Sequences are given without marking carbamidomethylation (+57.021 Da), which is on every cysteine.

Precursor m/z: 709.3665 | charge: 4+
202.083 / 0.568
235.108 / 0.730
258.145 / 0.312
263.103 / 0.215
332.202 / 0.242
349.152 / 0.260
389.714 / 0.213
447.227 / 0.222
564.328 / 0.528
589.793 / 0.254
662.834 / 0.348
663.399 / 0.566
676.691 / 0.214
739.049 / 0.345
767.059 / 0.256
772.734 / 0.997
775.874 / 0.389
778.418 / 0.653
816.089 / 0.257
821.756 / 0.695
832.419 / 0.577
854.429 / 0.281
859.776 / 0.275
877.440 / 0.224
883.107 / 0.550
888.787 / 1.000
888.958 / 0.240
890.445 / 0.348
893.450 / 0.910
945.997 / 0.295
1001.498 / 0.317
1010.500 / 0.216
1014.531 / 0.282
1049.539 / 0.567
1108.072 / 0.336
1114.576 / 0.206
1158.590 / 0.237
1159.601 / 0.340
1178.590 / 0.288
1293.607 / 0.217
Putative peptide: GLSNFTSTHLLLKEDEGVDDVNFRK
Certainty: confident, 99%
PTMs: none | Chemical formula: C124H196N34O42 | Calculated monoisotopic mass: 2833.4246 Da | Intensity explained: 68% | Bonds covered: 15 of 24 | Protein match: Methyl-CpG-binding domain protein 4 (MBD4, O95243) | Organism: Homo sapiens | Observed mass: 2833.437 Da
Interpreted peaks:
  888.787 y23+++
  772.734 y20+++
  893.450 y7
  821.756 y21+++
  778.418 y6
  832.419 y14++
  202.083 internal-SN
  1049.539 y9
  663.399 y5
  564.328 y4
  775.874 y13++
  739.049 y19+++
  1108.072 y19++
  258.145 b3
  1178.590 y10
  859.776 y22+++
  349.152 internal-SNF
  589.793 y10++
  332.202 y5++
  888.958 y15++
  1158.590 y20++
  447.227 y7++
  1293.607 y11
  389.714 y6++

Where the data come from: Species sampled: Homo sapiens. Sample details: treatment: SP1 motif DNA; method: label-free; reduction/alkylation: TCEP and MMTS. The peptides come from proteins digested with trypsin. Fragmentation | HCD.